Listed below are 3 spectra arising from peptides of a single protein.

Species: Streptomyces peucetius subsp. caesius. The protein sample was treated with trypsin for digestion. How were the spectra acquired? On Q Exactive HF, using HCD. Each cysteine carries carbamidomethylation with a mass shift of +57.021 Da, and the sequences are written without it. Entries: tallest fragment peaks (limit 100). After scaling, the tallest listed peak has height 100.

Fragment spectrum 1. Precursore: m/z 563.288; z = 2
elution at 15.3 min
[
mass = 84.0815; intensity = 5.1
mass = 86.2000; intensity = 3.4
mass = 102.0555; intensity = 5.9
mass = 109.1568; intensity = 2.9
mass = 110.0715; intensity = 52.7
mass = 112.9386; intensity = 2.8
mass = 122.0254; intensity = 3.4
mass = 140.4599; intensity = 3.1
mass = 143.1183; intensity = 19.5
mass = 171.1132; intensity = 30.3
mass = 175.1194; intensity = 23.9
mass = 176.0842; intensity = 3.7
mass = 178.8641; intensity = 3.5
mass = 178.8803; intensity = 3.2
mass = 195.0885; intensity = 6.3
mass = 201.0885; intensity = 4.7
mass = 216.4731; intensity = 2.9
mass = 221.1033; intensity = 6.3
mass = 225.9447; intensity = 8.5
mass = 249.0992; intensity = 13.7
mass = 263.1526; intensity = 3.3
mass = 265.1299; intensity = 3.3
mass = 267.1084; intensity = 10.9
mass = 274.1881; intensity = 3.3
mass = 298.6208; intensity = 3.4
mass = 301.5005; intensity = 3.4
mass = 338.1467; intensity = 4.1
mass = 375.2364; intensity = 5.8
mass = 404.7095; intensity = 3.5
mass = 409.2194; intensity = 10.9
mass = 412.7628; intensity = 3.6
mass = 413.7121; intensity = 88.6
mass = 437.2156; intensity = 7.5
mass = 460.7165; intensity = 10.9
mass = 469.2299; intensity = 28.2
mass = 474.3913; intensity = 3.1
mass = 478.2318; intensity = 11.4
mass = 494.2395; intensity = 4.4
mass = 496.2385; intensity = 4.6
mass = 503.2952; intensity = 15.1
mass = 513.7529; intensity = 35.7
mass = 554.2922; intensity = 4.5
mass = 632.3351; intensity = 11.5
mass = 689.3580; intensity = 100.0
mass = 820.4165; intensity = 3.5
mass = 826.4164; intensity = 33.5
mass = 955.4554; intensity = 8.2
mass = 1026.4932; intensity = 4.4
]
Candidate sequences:
  VAEHGEQTVR	very strong, 99%
Annotation: 689.36 is y6 | 413.71 is y7++ | 110.07 is imm(H) | 513.75 is y9++ | 826.42 is y7 | 171.11 is b2 | 469.23 is y8-H2O++ | 175.12 is y1 | 143.12 is a2 | 503.30 is y4 | 249.10 is internal EH-H2O | 632.34 is y5 | 478.23 is y8++ | 409.22 is a4 | 267.11 is internal EH | 955.46 is y8 | 437.22 is b4 | 195.09 is internal HG | 102.06 is imm(E) | 375.24 is y3 | 201.09 is internal AE | 494.24 is b5 | 1026.49 is y9 | 338.15 is internal AEH | 404.71 is y7-H2O++ | 274.19 is y2

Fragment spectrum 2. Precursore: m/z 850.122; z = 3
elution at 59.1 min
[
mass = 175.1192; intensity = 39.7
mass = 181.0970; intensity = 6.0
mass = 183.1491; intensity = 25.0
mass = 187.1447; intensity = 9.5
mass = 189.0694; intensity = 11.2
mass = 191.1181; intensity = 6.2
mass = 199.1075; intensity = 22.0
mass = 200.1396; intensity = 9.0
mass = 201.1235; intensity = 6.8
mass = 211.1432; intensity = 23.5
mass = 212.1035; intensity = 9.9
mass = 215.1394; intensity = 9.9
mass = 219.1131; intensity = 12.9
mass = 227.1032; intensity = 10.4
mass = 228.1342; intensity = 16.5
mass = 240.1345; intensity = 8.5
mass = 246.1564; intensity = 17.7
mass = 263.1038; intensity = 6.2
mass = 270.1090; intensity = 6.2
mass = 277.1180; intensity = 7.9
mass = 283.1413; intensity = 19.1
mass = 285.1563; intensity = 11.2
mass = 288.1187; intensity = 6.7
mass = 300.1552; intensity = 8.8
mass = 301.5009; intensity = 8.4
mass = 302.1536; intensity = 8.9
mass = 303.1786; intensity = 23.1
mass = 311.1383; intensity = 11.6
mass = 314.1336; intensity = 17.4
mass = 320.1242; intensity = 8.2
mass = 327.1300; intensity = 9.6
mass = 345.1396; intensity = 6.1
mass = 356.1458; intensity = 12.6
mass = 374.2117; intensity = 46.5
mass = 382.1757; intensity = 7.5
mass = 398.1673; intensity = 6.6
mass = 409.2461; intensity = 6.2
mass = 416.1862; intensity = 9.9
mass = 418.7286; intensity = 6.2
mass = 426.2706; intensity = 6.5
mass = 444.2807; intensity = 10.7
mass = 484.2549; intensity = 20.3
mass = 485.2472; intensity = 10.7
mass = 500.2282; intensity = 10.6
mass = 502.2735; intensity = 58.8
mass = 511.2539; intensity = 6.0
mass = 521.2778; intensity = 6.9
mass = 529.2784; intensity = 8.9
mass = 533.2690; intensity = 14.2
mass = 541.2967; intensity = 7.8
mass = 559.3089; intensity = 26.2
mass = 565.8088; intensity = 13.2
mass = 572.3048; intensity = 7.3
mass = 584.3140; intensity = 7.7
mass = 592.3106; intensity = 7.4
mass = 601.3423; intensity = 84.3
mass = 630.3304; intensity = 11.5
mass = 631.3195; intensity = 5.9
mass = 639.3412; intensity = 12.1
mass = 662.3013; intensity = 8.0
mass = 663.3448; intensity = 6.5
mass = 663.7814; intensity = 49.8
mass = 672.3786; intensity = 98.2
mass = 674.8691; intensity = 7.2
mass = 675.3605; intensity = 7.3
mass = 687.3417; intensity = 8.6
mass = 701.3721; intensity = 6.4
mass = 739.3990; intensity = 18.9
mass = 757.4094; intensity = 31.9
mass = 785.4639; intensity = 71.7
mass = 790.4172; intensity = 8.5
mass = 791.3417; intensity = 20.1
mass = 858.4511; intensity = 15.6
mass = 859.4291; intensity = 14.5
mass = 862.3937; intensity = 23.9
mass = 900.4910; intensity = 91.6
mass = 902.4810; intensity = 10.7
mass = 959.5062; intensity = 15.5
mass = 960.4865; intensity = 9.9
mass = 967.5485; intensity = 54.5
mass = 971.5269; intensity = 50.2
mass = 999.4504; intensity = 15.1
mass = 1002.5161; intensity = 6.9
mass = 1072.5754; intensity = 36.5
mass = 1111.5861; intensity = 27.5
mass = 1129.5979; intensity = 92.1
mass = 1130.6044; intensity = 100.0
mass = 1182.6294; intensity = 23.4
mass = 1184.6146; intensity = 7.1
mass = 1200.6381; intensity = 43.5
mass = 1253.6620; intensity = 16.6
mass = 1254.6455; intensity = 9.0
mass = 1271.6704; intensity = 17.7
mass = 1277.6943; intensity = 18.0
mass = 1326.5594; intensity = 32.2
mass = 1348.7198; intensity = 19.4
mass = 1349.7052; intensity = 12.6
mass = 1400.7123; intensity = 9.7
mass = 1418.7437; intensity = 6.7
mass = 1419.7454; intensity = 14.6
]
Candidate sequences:
  KTLTDPTPLYFAAGTADLAVQQAR	very strong, 99%
Annotation: 1130.60 is b10 | 672.38 is y6 | 1129.60 is y11 | 900.49 is y8 | 601.34 is y5 | 785.46 is y7 | 502.27 is y4 | 967.55 is b9 | 971.53 is y9 | 374.21 is y3 | 1200.64 is y12 | 175.12 is y1 | 1072.58 is y10 | 757.41 is b7 | 1111.59 is y11-H2O | 559.31 is b5 | 183.15 is internal PL-CO | 211.14 is internal PL | 1182.63 is y12-H2O | 199.11 is internal PT | 1348.72 is b12 | 739.40 is b7-H2O | 1271.67 is y13 | 246.16 is y2 | 314.13 is internal TDP | 1253.66 is y13-H2O | 228.13 is internal VQ | 1419.75 is b13 | 565.81 is b10++ | 219.11 is internal FA | 639.34 is b11++ | 311.14 is internal YF | 485.25 is y4-NH3 | 444.28 is b4 | 215.14 is internal TL | 187.14 is internal TL-CO | 1254.65 is y13-NH3 | 200.14 is internal VQ-CO | 300.16 is internal ADL | 541.30 is b5-H2O | 584.31 is y5-NH3 | 382.18 is internal YFA | 592.31 is y12-NH3++ | 572.30 is internal PTPLY | 521.28 is internal PLYF | 288.12 is internal TAD | 1418.74 is y14 | 426.27 is b4-H2O | 701.37 is b13-H2O++ | 418.73 is b8-H2O++ | 191.12 is internal FA-CO | 409.25 is internal PTPL | 270.11 is internal TAD-H2O | 345.14 is internal GTAD | 181.10 is internal PT-H2O

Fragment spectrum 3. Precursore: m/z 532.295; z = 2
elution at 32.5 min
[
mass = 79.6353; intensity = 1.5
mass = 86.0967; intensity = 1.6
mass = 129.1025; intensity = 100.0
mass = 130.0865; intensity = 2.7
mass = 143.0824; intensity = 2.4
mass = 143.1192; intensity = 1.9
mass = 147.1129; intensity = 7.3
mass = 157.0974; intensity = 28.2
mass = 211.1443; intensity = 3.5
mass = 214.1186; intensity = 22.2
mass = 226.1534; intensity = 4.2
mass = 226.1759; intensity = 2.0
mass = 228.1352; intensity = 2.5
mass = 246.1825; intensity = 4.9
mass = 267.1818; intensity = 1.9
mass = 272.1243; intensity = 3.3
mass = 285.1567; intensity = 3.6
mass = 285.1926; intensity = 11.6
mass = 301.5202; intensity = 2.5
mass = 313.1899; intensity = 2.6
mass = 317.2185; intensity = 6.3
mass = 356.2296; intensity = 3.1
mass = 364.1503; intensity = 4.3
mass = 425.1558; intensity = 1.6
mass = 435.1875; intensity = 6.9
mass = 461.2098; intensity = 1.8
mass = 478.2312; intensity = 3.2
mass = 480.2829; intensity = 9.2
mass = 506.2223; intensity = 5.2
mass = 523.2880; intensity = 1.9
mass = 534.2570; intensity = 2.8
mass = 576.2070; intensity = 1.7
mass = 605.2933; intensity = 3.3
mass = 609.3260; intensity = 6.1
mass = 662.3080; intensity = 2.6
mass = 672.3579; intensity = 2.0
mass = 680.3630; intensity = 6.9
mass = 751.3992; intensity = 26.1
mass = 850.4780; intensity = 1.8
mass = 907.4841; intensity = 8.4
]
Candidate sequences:
  GVGVAAEYAVK	very strong, 99%
Annotation: 129.10 is a2 | 157.10 is b2 | 751.40 is y7 | 214.12 is b3 | 285.19 is a4 | 480.28 is y4 | 907.48 is y9 | 147.11 is y1 | 435.19 is internal AAEY | 680.36 is y6 | 317.22 is y3 | 609.33 is y5 | 246.18 is y2 | 364.15 is internal AEY | 272.12 is internal AAE | 130.09 is y1-NH3 | 313.19 is b4 | 228.14 is internal GVA | 143.08 is internal AA | 523.29 is precursor-H2O++

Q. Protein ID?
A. Heparin-binding hemagglutinin (OGH68_16720, A0ABY6I8D3).

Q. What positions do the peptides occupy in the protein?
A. KTLTDPTPLYFAAGTADLAVQQAR (9-32), GVGVAAEYAVK (104-114), VAEHGEQTVR (122-131).

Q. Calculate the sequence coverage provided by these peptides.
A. Covered: 45 of 204 residues = 22%.